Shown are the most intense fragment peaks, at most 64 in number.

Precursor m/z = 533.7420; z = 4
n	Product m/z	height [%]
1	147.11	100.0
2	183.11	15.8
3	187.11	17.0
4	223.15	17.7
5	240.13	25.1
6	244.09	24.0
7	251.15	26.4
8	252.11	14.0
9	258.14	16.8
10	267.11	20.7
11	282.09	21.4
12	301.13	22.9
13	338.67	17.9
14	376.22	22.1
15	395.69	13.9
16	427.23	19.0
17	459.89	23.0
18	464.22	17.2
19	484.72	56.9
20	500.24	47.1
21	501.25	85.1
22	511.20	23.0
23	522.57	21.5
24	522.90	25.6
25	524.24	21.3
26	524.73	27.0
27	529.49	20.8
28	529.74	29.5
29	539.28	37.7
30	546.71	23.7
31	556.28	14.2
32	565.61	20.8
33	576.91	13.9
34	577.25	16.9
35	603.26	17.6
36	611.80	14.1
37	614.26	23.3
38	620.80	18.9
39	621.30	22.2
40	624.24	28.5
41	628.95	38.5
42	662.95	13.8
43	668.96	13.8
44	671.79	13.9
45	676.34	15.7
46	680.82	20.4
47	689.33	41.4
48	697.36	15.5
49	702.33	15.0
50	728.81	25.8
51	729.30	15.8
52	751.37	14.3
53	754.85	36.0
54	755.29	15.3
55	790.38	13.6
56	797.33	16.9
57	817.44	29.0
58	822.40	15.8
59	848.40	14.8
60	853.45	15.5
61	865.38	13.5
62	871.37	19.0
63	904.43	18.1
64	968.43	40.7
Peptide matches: {"(+43.01)-FSC(+57.02)SVMHEALHNHYTQK": "almost certain"}
Modified residues: carbamylation on the N-terminus and carbamidomethylation on C3
Theoretical neutral mass: 2130.9364 Da
Intensity explained: 52%
Explained peaks: y1 at 147.11, y3 at 376.22, y4 at 539.28, y5 at 676.34, y5^2 at 338.67, y6 at 790.38, y6^2 at 395.69, y7^2 at 464.22, y9^2 at 556.28, y10^2 at 620.80, y11^2 at 689.33, y11^3 at 459.89, y12^2 at 754.85, y14^3 at 565.61, b5 at 624.24, b6 at 755.29, b8^2 at 511.20, b9^2 at 546.71, b10^2 at 603.26, b11^2 at 671.79, b12^2 at 728.81, b13^2 at 797.33, y2-17 at 258.14, y10-18^2 at 611.80, y11-17^2 at 680.82, precursor-17^4 at 529.49, internal SV at 187.11, internal LH-28 at 223.15, internal LH at 251.15, internal HN at 252.11, internal HE at 267.11, internal HY at 301.13, precursor-17^4 iso1 at 529.74, y10^2 iso1 at 621.30

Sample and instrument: The sample was taken from Homo sapiens. Conditions of this sample: material: serum antibodies; extract: desmoglein affinity-purified (bound) fraction; method: LC-MS/MS, Q Exactive Plus. How were the ions fragmented? By HCD.